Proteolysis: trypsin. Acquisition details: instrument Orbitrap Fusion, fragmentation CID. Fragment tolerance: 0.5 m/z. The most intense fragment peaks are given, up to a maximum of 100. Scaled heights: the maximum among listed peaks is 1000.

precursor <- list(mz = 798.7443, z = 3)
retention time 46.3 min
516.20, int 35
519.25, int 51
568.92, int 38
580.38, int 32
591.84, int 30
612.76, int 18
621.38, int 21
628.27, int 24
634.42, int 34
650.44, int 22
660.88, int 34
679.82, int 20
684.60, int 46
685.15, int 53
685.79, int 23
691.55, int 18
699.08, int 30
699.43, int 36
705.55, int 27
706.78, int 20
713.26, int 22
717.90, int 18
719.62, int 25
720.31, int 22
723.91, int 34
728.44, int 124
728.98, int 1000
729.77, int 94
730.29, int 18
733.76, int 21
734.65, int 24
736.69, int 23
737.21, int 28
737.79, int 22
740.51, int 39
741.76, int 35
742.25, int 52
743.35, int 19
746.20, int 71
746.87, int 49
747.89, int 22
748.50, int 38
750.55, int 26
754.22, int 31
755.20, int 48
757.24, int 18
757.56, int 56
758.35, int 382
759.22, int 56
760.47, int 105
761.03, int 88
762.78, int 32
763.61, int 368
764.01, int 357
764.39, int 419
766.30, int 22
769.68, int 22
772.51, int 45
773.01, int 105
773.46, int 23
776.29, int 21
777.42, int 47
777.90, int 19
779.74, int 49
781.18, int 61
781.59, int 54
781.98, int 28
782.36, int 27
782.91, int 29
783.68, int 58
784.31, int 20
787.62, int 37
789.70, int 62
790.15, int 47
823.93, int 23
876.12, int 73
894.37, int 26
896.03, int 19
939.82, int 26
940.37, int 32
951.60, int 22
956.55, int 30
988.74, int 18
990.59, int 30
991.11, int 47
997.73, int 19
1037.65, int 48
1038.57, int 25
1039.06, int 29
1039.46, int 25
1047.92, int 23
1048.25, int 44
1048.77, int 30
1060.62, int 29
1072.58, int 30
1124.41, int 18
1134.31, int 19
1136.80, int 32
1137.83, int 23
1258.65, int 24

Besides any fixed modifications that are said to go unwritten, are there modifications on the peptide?
No modifications to list.

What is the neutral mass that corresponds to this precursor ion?
2393.211 Da, obtained as 3 × (m/z − 1.00728).

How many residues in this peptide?
21 residues in total.

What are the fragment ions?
{"y8": 1037.65, "y20(3+)": 760.47, "b7": 758.35, "b10": 1072.58, "b12": 1258.65, "b14(2+)": 761.03, "y6-H2O": 728.44, "b7 M+1": 759.22, "y8 M+1": 1038.57}

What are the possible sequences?
- DAIDTKNQADSVVYQTEKQLK - high, 99%